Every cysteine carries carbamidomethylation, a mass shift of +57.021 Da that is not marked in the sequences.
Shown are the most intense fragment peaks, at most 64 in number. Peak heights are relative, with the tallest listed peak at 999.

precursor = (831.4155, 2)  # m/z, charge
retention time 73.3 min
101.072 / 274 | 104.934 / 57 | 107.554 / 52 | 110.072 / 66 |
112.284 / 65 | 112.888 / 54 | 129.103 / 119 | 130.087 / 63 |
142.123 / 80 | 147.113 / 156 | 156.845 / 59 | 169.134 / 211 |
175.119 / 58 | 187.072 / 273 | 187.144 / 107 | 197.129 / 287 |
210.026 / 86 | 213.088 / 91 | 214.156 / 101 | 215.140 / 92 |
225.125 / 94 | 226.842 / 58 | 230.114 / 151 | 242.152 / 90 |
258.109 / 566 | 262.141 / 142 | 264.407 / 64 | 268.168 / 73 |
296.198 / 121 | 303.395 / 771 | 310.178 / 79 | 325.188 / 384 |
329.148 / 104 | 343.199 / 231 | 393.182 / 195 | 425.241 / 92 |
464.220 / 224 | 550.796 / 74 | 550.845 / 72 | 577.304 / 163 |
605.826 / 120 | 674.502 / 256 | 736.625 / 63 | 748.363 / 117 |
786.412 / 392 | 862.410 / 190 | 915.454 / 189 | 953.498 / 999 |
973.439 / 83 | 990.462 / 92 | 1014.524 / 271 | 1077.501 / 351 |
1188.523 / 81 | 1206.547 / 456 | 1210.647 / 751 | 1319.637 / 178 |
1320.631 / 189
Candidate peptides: {"ITQIESQNGNIAMDK": "secure"}
Modifications: none | Formula: C68H116N20O26S | Error: +4.5 ppm | Matched intensity: 38% | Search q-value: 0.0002 | Source protein: LD35843p (Dmel\CG8187, Q7K1W5) | Protein positions: 183-197 | Organism: Drosophila melanogaster | Neutral mass: 1660.816 Da
Fragment ions:
mz,ion
147.113,y_1
262.141,y_2
393.182,y_3
464.220,y_4
577.304,y_5
748.363,y_7
862.410,y_8
990.462,y_9
1077.501,y_10
1206.547,y_11
1319.637,y_12
215.140,b_2
343.199,b_3
129.103,y_1-H2O
130.087,y_1-NH3
973.439,y_9-NH3
197.129,b_2-H2O
325.188,b_3-H2O
187.144,a_2
101.072,imm(Q)
1320.631,y_12 13C

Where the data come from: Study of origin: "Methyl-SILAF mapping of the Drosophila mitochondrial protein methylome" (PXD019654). Sample: Drosophila melanogaster. Enzyme used for proteolysis: trypsin. For these spectra the fragmentation method was HCD.